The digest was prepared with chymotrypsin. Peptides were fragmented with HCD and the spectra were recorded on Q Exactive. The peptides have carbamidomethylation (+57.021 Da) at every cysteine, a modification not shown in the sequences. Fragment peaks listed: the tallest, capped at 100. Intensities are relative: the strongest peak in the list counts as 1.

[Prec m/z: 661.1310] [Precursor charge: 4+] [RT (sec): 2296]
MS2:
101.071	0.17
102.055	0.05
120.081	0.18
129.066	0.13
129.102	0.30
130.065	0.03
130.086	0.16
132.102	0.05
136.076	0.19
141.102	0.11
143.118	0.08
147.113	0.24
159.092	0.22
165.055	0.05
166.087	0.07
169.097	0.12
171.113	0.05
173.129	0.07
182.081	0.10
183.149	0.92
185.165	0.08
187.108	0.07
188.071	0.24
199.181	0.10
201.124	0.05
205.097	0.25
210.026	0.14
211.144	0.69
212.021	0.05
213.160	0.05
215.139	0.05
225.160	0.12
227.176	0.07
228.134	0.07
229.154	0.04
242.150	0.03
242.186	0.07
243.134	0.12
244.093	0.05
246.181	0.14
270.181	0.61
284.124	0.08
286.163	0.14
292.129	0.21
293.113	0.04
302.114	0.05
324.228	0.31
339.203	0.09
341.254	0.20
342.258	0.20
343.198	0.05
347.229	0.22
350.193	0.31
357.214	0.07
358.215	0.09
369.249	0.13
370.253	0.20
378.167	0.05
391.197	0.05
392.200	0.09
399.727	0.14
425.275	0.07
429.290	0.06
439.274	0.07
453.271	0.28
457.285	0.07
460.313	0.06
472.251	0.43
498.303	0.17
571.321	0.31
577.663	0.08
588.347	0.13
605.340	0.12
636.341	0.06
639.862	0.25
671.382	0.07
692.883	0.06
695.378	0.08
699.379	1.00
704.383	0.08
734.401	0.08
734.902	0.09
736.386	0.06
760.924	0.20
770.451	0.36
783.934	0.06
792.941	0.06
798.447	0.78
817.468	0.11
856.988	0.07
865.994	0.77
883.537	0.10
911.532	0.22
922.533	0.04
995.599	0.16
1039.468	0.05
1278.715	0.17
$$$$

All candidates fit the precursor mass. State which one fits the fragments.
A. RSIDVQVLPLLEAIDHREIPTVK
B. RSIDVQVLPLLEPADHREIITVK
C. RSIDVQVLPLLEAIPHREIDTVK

B, sequence RSIDVQVLPLLEPADHREIITVK.

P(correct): 99%
Peak labels:
* 699.379 = b6
* 183.149 = internal LP-28
* 798.447 = b7
* 865.994 = y15^2
* 211.144 = internal LP
* 472.251 = b4
* 770.451 = a7
* 324.228 = internal LPL
* 350.193 = b6^2
* 571.321 = b5
* 129.102 = y1-18
* 453.271 = internal PLLE
* 639.862 = y11^2
* 147.113 = y1
* 347.229 = y3
* 911.532 = b8
* 760.924 = y13^2
* 498.303 = y8^2
* 1278.715 = y11
* 101.071 = imm. Q
* 995.599 = y8
* 130.086 = y1-17
* 286.163 = b5^2
* 246.181 = y2
* 399.727 = b7^2
* 169.097 = internal PA
* 243.134 = internal LE
* 141.102 = internal PA-28
* 817.468 = y14^2
* 199.181 = internal LL-28
* 883.537 = a8
* 704.383 = y12^2
* 577.663 = y15^3
* 695.378 = y12-18^2
* 185.165 = internal VL-28
* 284.124 = internal PAD
* 173.129 = internal SI-28
* 671.382 = a6
* 227.176 = internal LL
* 228.134 = internal VQ
* 856.988 = y15-18^2
* 460.313 = y4
* 102.055 = imm. E
* 215.139 = internal IT
* 201.124 = internal SI
* 213.160 = internal VL
* 922.533 = y16^2
* 229.154 = y2-17